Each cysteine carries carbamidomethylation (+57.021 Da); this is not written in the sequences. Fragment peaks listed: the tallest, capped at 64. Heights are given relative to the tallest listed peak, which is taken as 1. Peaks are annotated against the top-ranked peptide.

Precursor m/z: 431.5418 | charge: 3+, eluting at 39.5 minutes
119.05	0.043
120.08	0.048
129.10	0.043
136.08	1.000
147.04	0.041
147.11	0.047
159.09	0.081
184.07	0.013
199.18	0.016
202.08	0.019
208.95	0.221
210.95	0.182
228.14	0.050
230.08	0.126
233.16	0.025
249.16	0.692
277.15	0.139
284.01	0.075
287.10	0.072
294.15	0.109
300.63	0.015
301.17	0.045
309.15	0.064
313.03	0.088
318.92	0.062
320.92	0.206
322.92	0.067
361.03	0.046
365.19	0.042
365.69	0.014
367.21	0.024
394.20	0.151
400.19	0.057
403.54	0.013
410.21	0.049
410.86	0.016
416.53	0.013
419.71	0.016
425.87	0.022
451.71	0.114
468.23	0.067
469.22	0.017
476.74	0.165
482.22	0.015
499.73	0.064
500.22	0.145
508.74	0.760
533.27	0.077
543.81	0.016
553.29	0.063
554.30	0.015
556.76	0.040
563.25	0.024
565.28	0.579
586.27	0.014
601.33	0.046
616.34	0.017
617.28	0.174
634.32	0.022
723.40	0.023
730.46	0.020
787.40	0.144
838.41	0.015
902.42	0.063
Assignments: [(147.11, "y1"), (294.15, "y2"), (617.28, "y4"), (309.15, "y4++"), (365.69, "y5++"), (787.40, "y6"), (394.20, "y6++"), (902.42, "y7"), (451.71, "y7++"), (508.74, "y8++"), (565.28, "y9++"), (277.15, "b2"), (563.25, "b5"), (129.10, "y1-H2O"), (367.21, "y3-CH4SO"), (553.29, "y4-CH4SO"), (300.63, "y4-NH3++"), (419.71, "y7-CH4SO++"), (476.74, "y8-CH4SO++"), (499.73, "y8-H2O++"), (500.22, "y8-NH3++"), (533.27, "y9-CH4SO++"), (556.76, "y9-NH3++"), (249.16, "a2"), (410.21, "prec-CH4SO+++"), (425.87, "prec-NH3+++"), (202.08, "internal-ND-CO"), (228.14, "internal-LN"), (230.08, "internal-ND"), (287.10, "internal-NDG"), (400.19, "internal-LNDG"), (136.08, "imm(Y)"), (159.09, "imm(W)")]
Peptide matches:
1) YLNDGLWHM[Oxidation]K (firm, 99%)
Modified residues: oxidation on M9; Chemical formula: C59H85N15O16S; Theoretical neutral mass: 1291.6019 Da; Share of listed intensity explained: 77%; Order not fixed by the main ion series: W7-H8

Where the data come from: Species of origin: Homo sapiens. The experiment used HCD for fragmentation.